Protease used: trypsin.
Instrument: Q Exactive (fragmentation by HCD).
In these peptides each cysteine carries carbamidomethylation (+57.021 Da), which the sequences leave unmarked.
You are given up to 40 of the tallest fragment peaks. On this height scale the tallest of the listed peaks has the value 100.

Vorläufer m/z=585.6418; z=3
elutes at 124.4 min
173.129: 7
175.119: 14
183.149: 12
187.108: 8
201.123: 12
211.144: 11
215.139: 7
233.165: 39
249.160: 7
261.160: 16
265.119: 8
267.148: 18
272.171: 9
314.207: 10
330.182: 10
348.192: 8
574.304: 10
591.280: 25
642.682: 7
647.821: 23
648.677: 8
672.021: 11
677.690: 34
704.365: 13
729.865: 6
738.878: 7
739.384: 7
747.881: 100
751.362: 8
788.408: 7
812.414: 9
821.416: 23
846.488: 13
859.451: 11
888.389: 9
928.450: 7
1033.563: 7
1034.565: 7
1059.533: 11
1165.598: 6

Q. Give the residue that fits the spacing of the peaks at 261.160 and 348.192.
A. The two peaks differ by 87.032; this matches serine (S), residue mass 87.032.

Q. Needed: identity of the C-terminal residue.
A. R, that is, arginine.

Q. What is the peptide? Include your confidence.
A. LFSLLYLSEDNERR (99%)

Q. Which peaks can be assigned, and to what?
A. y12^2 747.881 | a2 233.165 | y9^2 591.280 | y10^2 647.821 | y13^2 821.416 | b2 261.160 | y1 175.119 | y11^2 704.365 | SL internal 201.123 | b3-18 330.182 | SLL internal 314.207 | y4 574.304 | y7-17 888.389 | y13-18^2 812.414 | b3 348.192 | SL-28 internal 173.129 | y12-18^2+i 739.384 | y12-18^2 738.878

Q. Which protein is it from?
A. Phosphohistidine phosphatase SixA (aq_1173, O67234), residues 108 to 121.

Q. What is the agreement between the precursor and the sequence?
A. theoretical_mz=585.6406; error=+2.1 ppm.

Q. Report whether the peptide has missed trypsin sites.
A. 1 altogether: after R13.

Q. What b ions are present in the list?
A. b2 and b3.